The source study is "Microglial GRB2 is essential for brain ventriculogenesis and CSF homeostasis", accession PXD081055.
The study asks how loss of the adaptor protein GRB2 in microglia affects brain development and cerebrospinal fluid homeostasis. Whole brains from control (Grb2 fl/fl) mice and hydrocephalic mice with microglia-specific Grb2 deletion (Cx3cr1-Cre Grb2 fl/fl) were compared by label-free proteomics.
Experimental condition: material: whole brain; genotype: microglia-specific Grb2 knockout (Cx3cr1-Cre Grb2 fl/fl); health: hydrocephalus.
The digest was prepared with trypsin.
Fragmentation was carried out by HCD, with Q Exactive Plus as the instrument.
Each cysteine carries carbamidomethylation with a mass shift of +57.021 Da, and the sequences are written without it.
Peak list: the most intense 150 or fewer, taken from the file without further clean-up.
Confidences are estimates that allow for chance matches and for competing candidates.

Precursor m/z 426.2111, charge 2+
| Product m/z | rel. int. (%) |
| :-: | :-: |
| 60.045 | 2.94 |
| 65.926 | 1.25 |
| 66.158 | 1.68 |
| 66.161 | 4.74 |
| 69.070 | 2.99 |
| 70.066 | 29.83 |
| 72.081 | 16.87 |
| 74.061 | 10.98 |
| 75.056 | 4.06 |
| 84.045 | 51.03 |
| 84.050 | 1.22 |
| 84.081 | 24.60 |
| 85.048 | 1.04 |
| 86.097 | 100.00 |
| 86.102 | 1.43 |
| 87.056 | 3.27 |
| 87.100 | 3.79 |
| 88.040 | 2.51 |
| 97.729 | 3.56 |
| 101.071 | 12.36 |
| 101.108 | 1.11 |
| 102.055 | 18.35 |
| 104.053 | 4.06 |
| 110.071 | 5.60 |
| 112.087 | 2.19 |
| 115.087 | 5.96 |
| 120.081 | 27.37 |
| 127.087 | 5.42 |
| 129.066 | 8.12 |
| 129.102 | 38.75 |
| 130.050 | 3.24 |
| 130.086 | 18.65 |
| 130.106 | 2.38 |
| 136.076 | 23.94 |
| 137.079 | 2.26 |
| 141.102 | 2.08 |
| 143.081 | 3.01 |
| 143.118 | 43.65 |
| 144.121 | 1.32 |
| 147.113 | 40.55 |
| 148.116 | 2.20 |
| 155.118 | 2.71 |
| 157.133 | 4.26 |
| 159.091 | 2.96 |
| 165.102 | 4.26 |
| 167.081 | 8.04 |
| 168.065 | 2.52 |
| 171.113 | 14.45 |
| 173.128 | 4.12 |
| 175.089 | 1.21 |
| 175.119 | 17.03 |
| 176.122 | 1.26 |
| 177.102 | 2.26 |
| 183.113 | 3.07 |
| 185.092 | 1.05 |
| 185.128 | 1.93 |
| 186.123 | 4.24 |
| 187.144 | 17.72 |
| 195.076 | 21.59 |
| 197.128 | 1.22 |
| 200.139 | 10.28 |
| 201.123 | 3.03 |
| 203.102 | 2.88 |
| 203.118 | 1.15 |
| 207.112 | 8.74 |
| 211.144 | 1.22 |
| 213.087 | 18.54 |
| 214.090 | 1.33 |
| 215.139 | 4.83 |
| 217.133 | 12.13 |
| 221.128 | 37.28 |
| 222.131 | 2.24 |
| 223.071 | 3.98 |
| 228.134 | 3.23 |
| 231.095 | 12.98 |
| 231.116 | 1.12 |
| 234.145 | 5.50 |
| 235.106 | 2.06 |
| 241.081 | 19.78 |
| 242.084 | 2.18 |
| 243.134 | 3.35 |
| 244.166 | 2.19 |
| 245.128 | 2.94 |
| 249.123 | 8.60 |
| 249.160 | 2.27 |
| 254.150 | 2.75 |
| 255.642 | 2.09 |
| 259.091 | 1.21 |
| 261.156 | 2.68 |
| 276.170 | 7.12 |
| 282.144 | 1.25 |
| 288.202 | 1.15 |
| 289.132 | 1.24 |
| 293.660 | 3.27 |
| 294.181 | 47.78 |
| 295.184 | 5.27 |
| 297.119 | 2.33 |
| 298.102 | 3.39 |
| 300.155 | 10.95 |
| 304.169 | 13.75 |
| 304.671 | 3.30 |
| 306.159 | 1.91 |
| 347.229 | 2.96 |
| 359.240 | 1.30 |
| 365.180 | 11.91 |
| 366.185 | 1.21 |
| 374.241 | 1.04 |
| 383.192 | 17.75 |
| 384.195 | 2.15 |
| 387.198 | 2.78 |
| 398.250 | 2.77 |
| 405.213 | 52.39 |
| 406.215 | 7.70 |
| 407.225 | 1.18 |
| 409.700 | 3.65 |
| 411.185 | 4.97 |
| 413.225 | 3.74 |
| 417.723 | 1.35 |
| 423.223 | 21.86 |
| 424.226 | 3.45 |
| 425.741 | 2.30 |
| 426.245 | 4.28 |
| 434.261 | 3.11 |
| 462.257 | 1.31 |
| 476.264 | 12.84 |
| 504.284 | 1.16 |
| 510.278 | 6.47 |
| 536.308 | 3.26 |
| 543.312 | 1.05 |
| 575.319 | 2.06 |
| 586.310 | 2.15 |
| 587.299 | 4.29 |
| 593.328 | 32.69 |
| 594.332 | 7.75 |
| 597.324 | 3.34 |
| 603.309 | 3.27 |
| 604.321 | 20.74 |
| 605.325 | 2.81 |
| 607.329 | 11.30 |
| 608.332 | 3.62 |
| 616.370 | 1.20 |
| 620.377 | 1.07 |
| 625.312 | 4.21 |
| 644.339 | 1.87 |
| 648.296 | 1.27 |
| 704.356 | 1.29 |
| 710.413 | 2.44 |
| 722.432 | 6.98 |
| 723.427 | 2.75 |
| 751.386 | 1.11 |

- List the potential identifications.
  EEGIEFK
Estimated confidence: 0.99

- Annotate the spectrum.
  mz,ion
84.045,E-H2O immonium
84.081,K-NH3 immonium
85.048,E-H2O immonium iso1
86.097,L/I immonium
87.100,L/I immonium iso1
101.108,K immonium
102.055,a1
120.081,F immonium
129.102,y1-H2O
130.086,y1-NH3
130.106,y1-H2O iso1
147.113,y1
148.116,y1 iso1
231.095,a2
241.081,b2-H2O
242.084,b2-H2O iso1
259.091,b2
276.170,y2-H2O
282.144,int(EGI-H2O)
294.181,y2
295.184,y2 iso1
298.102,b3-H2O
300.155,int(EGI)
405.213,y3-H2O
406.215,y3-H2O iso1
411.185,b4-H2O
423.223,y3
424.226,y3 iso1
536.308,y4
575.319,y5-H2O
593.328,y5
594.332,y5 iso1
704.356,y6-H2O

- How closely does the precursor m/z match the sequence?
  Using the theoretical m/z of 426.2109, one obtains an error of +0.5 ppm.

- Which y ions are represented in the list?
  y1, y2, y3, y4 and y5.

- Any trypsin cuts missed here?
  Missed sites: 0.